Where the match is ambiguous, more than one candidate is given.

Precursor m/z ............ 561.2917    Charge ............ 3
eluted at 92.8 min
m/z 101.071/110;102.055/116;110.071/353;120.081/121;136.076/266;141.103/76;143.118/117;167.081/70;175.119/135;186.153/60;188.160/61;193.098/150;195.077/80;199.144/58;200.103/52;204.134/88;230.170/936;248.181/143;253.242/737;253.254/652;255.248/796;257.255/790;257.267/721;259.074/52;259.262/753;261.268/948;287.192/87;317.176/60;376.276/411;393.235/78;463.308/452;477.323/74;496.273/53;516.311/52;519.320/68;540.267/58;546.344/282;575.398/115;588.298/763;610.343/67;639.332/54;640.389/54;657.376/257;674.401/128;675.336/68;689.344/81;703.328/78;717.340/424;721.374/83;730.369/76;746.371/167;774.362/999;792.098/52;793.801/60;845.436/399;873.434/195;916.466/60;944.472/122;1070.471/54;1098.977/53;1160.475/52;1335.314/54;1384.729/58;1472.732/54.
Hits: {"[TMT6plex]-GWDEGVAQM[Oxidation]SK[TMT6plex]": "99%"}
Elemental formula: C67[13C]8H118N16[15N]2O23S; Theoretical neutral mass: 1680.8547 Da; Precursor error: -0.8 ppm; Bonds covered: 9 of 10; Protein: peptidylprolyl isomerase (MGAL_10B090571, A0A8B6EBJ6); Residues: 59-69; Species: Mytilus galloprovincialis; Measured neutral mass: 1680.853 Da; Order not shown by the fragments: W2-D3
Fragment matches: {"b_5": 774.362, "cleaved tag": 230.170, "b_3": 588.298, "y_2": 463.308, "b_4": 717.340, "y_1": 376.276, "a_6": 845.436, "y_3-CH4SO": 546.344, "b_6": 873.434, "a_5": 746.371, "y_4-CH4SO": 674.401, "b_7": 944.472, "immonium E": 102.055, "immonium Q": 101.071, "b_1": 287.192, "y_4-NH3": 721.374, "y_10-H2O 2+": 689.344, "y_3": 610.343}

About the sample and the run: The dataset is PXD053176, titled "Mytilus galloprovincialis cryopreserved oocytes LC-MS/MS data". The sample material stems from Mytilus galloprovincialis. Recorded for this sample: material: oocytes; multiplexed conditions: seawater control, DMSO 1.5 M, ethylene glycol 1.5 M, each cryoprotectant with flash freezing or monitored slow freezing; fraction: 4. Digest: trypsin. MS/MS acquired on LTQ Orbitrap Elite.